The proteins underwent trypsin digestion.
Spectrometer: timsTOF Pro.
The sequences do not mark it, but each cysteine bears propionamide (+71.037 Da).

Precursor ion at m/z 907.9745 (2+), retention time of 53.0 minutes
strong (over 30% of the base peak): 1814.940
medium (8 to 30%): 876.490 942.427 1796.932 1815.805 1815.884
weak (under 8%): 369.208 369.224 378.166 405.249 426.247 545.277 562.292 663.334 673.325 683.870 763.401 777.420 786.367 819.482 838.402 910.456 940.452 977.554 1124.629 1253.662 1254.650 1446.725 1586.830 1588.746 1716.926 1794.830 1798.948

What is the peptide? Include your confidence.
1) EVGYLEFTGPPQKPPR - 99%

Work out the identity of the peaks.
y3 369.224 | b5 562.292 | b6-H2O 673.325 | y12 2+ 683.870 | y7 819.482 | b7 838.402 | y9 977.554 | y10 1124.629 | y11 1253.662 | b13 1446.725 | y14 1586.830 | precursor 1814.940

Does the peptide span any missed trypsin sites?
It has none.

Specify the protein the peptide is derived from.
Protein-tyrosine kinase 2-beta (PTK2B, Q14289), residues 846 to 861.

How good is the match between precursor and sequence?
Calculation gives m/z 907.9754, hence an error of -1.0 ppm.